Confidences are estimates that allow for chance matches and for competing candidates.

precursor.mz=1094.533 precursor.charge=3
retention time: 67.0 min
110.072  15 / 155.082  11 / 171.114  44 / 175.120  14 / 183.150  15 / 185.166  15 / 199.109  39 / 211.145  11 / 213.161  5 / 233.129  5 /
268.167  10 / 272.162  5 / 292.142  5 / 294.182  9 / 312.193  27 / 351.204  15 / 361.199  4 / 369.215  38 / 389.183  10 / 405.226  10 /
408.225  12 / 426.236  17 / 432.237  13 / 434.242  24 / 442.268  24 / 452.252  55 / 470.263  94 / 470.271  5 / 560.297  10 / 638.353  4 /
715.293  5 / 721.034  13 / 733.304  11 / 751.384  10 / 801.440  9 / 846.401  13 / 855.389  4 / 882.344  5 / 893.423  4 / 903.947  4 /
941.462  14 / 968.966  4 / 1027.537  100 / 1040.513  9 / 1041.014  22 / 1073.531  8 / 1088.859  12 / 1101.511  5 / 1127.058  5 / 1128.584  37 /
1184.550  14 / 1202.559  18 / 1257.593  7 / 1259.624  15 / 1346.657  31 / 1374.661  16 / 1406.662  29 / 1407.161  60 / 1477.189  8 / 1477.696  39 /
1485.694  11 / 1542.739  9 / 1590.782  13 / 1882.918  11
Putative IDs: {"TPIGTPAMNM(+15.99)ATPTPGHIMSMTPEQLQAWR": 0.80, "TPIGTPAM(+15.99)NMATPTPGHIMSMTPEQLQAWR": 0.15}
Source protein: Splicing factor 3B subunit 1 (SF3B1, O75533)
Observed mass: 3280.577 Da
Ion assignments under the best match: y8 (1027.537) | b5 (470.263) | y25++ M+1 (1407.161) | b5-H2O (452.252) | a2 (171.114) | y12 (1477.696) | b2 (199.109) | b4 (369.215) | y9 (1128.584) | y11 (1346.657) | y25++ (1406.662) | b3 (312.193) | a5 (442.268) | y18++ M+1 (1041.014) | b12 (1202.559) | y25-CH4SO++ (1374.661) | y10 (1259.624) | internal-PI-CO (183.150) | b4-H2O (351.204) | Imm-H (110.072) | b12-H2O (1184.550) | y1 (175.120) | y16++ (941.462) | y13 (1590.782) | y3 (432.237) | b17++ (846.401) | parent-NH3+++ (1088.859) | internal-PG (155.082) | internal-PI (211.145) | y27++ (1485.694) | y4 (560.297) | internal-PGHI (405.226) | b8-H2O (751.384) | internal-PIG (268.167) | y18++ (1040.513) | y6 (801.440) | b3-H2O (294.182) | y27-NH3++ (1477.189) | b11 (1101.511) | internal-IGT (272.162) | internal-PGH (292.142) | b7 (638.353) | y2 (361.199)

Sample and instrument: Sample species: Homo sapiens. Recorded for this sample: strain: U2OS; material: cells; method: Q Exactive HF; fraction: F4. Proteolysis was carried out with trypsin. Frag. method: HCD.